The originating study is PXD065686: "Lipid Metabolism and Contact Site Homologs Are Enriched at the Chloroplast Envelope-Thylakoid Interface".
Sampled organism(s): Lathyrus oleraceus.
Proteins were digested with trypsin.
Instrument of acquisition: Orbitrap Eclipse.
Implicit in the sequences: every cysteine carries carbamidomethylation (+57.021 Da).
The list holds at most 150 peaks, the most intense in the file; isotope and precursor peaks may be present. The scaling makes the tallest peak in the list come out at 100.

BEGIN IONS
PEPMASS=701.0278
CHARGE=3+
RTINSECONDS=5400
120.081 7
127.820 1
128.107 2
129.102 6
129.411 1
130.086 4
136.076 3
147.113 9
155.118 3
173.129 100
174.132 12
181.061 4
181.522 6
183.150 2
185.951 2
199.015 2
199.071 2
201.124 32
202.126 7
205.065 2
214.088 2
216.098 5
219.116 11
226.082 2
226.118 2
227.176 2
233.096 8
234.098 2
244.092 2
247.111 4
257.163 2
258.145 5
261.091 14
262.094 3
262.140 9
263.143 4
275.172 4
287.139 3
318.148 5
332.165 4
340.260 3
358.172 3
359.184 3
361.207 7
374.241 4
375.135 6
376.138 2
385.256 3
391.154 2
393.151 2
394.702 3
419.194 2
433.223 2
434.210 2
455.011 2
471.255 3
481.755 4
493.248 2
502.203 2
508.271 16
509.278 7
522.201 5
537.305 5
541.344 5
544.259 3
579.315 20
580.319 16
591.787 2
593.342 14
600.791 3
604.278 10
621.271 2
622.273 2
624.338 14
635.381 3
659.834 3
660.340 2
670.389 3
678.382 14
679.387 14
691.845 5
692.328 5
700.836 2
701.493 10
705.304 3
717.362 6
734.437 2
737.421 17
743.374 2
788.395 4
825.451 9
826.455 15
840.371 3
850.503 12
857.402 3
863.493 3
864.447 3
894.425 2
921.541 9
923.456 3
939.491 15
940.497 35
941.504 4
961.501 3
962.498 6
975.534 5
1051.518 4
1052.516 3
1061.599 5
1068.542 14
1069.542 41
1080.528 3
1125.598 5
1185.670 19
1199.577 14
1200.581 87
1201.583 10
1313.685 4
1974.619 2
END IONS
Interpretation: M(+15.99)VATGQIASTGM(+15.99)ALLSYVQK
Confidence: high
Molecular formula: C90H153N23O30S2; Theoretical neutral mass: 2100.0595 Da; Mass error: +1.0 ppm; Matched intensity: 16%; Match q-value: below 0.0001; Residues the ladder does not order: M1-V2, G5-Q6, S9-T10, G11-M12
Fragment annotation:
y1 +K: 147.113
y2 +Q: 275.172
y3 +V: 374.241
y4 +Y: 537.305
y5 +S: 624.338
y6 +L: 737.421
y7 +L: 850.503
y8 +A: 921.541
y10 +GM(+15.99): 1125.598
y12 +ST: 1313.685
b2 +M(+15.99)V: 247.111
b3 +A: 318.148
b4 +T: 419.194
b6 +GQ: 604.278
b7 +I: 717.362
b8 +A: 788.395
y1-18: 129.102
y1-17: 130.086
y2-18: 257.163
y2-17: 258.145
y10-64: 1061.599
a2: 219.116
immonium Y: 136.076
Probable second peptide in the scan: TVMENFVAFVDK [z=2] - b2 201.124, y2 262.140, b3 332.165, y3 361.207, y5 579.315, y6 678.382, y7 825.451, y8 939.491, y9 1068.542, y10 1199.577